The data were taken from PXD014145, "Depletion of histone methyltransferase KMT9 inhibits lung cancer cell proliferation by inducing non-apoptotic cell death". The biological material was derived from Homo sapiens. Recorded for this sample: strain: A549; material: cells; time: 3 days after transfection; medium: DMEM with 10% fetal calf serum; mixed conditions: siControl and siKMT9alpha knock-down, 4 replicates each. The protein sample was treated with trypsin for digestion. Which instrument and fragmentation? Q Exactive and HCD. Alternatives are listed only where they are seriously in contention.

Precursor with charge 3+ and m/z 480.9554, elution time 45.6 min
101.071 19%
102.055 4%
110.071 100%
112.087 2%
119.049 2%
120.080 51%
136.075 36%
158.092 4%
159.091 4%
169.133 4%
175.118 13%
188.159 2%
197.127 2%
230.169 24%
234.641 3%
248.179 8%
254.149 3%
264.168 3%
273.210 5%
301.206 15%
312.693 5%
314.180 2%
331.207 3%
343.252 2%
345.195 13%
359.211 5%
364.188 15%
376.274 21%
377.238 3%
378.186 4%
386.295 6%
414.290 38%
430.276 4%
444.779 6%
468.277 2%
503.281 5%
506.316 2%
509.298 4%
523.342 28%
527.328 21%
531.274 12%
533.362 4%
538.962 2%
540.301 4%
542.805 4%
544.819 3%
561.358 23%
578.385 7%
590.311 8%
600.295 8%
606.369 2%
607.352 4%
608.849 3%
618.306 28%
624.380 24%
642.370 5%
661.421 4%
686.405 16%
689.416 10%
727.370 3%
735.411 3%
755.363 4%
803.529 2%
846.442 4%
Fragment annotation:
y1 +R	175.118
y3 +GV	331.207
y4 +V	430.276
y5 +P	527.328
y5^2+	264.168
y6 +P	624.380
y6^2+	312.693
b1 +(+229.16)-A	301.206
b2 +I	414.290
b3 +F	561.358
b4 +Q	689.416
y1-17	158.092
y3-17	314.180
y6-17	607.352
y7-17	735.411
a1	273.210
a2	386.295
a3	533.362
a4	661.421
internal PVG	254.149
imm(Q)	101.071
imm(R-17)	112.087
imm(F)	120.080
tag ion	230.169
Rank 1: (+229.16)-AIFQQPPVGVR - 99%
Mods: a TMT 6/10/11-plex tag on the N-terminus
Theoretical neutral mass: 1439.8452 Da
Mass error: -0.6 ppm
Intensity explained: 42%
Cleavages seen: 9 of 10
From protein: ATP-dependent RNA helicase DHX30 (DHX30, Q7L2E3)
Neutral mass: 1439.844 Da